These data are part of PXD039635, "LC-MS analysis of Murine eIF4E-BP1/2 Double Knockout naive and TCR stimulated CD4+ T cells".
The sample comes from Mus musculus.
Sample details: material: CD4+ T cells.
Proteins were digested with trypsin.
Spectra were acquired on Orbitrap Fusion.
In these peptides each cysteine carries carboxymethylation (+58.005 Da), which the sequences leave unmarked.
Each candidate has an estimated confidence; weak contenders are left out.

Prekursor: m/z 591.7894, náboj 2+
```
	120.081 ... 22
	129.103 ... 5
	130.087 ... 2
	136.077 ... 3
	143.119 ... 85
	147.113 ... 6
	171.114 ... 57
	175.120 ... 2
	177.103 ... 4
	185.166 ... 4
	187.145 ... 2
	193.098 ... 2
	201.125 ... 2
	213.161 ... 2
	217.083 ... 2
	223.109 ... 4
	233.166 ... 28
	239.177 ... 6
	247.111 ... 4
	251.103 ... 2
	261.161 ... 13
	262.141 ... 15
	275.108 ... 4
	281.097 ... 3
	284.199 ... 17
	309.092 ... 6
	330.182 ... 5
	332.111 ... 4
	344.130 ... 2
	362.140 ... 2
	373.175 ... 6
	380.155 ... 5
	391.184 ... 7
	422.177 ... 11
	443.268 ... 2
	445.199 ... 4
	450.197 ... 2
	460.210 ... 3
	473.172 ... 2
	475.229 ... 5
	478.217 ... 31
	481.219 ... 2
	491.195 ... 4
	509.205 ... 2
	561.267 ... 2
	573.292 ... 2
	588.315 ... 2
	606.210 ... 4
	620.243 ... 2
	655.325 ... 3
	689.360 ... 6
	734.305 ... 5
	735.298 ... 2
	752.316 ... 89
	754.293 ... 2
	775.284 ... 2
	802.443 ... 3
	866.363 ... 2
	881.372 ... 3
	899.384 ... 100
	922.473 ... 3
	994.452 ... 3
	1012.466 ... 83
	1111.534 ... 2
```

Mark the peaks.
| m/z | ion |
|---|---|
| 147.113 | y1 +K |
| 262.141 | y2 +D |
| 391.184 | y3 +E |
| 478.217 | y4 +S |
| 752.316 | y6 +CL |
| 899.384 | y7 +F |
| 450.197 | y7(2+) |
| 1012.466 | y8 +L |
| 1111.534 | y9 +V |
| 171.114 | b2 +AV |
| 284.199 | b3 +L |
| 129.103 | y1-H2O |
| 130.087 | y1-NH3 |
| 373.175 | y3-H2O |
| 460.210 | y4-H2O |
| 573.292 | y5-H2O |
| 734.305 | y6-H2O |
| 881.372 | y7-H2O |
| 994.452 | y8-H2O |
| 143.119 | a2 |
| 185.166 | int. VL-CO |
| 201.125 | int. LS |
| 213.161 | int. VL |
| 217.083 | int. SE |
| 233.166 | int. LF-CO |
| 247.111 | int. CL-CO |
| 261.161 | int. LF |
| 275.108 | int. CL |
| 281.097 | int. FC-CO |
| 309.092 | int. FC |
| 332.111 | int. SED |
| 344.130 | int. CLS-H2O |
| 362.140 | int. CLS |
| 422.177 | int. LFC |
| 509.205 | int. FCLS |
| 120.081 | imm F |

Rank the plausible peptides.
AVLFCLSEDK (secure)

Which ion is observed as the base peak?
mz=899.384; ion=y7; description=the last 7 residues (FCLSEDK), charge 1+